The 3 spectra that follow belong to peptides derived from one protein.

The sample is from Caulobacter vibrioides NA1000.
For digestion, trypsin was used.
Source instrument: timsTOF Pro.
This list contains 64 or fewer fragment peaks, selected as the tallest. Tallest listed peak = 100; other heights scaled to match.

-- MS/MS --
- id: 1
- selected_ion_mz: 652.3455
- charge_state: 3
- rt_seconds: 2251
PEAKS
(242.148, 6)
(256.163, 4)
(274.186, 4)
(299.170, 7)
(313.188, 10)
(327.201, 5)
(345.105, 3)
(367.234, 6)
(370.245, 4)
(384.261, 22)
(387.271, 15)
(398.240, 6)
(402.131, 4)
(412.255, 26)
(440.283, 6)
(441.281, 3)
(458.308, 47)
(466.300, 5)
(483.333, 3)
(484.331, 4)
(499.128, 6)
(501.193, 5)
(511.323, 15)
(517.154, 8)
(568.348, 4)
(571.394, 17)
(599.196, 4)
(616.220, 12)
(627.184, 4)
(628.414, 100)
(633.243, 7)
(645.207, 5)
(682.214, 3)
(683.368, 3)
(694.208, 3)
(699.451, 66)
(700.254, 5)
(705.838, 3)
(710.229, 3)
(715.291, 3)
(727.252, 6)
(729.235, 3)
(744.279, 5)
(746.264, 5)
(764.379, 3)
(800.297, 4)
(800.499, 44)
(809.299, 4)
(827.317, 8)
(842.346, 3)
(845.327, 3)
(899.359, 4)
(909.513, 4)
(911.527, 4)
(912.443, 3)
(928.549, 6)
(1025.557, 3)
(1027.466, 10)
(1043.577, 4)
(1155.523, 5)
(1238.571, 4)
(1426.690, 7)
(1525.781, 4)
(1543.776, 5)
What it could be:
* ALAGVVGDNDDQTAGIAIVR (confidence 0.99)
Assignments: 274.186 [y2] | 387.271 [y3] | 458.308 [y4] | 571.394 [y5] | 628.414 [y6] | 699.451 [y7] | 800.499 [y8] | 928.549 [y9] | 1043.577 [y10] | 1543.776 [y15] | 256.163 [b3] | 313.188 [b4] | 412.255 [b5] | 511.323 [b6] | 568.348 [b7] | 683.368 [b8] | 912.443 [b10] | 1027.466 [b11] | 1155.523 [b12] | 370.245 [y3-17] | 441.281 [y4-17] | 911.527 [y9-17] | 1025.557 [y10-18] | 1426.690 [y14-18] | 1525.781 [y15-18] | 1238.571 [b13-18] | 384.261 [a5] | 242.148 [LAG internal] | 327.201 [AGVV internal] | 345.105 [DND internal]

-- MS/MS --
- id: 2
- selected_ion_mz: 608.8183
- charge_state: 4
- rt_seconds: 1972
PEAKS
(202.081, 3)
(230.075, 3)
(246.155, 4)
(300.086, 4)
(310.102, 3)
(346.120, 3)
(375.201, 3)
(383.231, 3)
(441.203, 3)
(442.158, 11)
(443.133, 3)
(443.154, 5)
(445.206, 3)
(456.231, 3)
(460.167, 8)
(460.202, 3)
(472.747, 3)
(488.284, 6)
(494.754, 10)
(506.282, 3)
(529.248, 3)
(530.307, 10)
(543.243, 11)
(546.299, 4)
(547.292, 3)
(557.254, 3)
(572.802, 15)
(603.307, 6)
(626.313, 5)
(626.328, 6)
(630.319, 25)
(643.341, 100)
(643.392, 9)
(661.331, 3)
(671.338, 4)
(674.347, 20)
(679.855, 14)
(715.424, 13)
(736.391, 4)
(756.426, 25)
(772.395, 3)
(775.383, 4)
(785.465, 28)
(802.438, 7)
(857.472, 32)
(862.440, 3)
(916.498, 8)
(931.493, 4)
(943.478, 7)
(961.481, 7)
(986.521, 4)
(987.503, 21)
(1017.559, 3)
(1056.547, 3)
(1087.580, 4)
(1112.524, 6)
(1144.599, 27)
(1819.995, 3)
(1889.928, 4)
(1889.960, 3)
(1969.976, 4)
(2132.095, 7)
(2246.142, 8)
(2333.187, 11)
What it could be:
* VSITKDDTTIVDGVGEKADIEAR (confidence 0.99)
Assignments: 246.155 [y2] | 375.201 [y3] | 488.284 [y4] | 603.307 [y5] | 674.347 [y6] | 802.438 [y7] | 931.493 [y8] | 494.754 [y9^2+] | 1087.580 [y10] | 1144.599 [y11] | 572.802 [y11^2+] | 630.319 [y12^2+] | 679.855 [y13^2+] | 736.391 [y14^2+] | 2246.142 [y21] | 2333.187 [y22] | 961.481 [b9] | 671.338 [y13-17^2+] | 383.231 [b4-18] | 943.478 [b9-18] | 1056.547 [b10-18] | 460.202 [TKDD internal]
Probably mixed in: LANMAAINVAAR/2 at m/z 607.84, with 530.307 [y5] | 643.392 [y6] | 785.465 [y8] | 916.498 [y9]

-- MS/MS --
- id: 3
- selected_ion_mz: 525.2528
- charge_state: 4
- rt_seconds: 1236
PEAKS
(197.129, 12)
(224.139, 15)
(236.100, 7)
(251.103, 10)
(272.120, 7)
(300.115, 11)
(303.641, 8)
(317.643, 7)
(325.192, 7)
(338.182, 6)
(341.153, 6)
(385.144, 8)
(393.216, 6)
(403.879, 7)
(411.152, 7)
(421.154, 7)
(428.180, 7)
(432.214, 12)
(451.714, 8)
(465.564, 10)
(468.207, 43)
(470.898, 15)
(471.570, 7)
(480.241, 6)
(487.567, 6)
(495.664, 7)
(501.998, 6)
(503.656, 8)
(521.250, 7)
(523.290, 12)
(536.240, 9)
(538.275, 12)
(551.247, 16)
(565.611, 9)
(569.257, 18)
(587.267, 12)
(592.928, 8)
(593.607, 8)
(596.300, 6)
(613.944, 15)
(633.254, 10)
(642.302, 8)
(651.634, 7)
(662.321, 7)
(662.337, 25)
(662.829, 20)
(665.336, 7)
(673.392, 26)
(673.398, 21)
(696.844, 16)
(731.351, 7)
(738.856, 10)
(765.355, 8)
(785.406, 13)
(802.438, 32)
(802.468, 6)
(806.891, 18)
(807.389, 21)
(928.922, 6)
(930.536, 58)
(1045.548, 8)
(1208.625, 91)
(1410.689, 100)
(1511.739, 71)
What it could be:
* QIEDTTSDYDKEKLQER (confidence 0.99)
Assignments: 432.214 [y3] | 673.398 [y5] | 802.438 [y6] | 930.536 [y7] | 1045.548 [y8] | 523.290 [y8^2+] | 1208.625 [y9] | 662.337 [y10^2+] | 1410.689 [y11] | 470.898 [y11^3+] | 1511.739 [y12] | 806.891 [y13^2+] | 538.275 [y13^3+] | 928.922 [y15^2+] | 587.267 [b5] | 785.406 [y6-17] | 393.216 [y6-17^2+] | 596.300 [y9-17^2+] | 696.844 [y11-18^2+] | 224.139 [b2-18] | 468.207 [b4-18] | 569.257 [b5-18] | 807.389 [y13^2+ M+1]

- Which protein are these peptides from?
  Chaperonin GroEL (groEL, B8H163).

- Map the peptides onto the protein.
  VSITKDDTTIVDGVGEKADIEAR (323-345), QIEDTTSDYDKEKLQER (352-368), ALAGVVGDNDDQTAGIAIVR (425-444).

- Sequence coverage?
  The coverage comes to 60 of 547 residues, or 11%.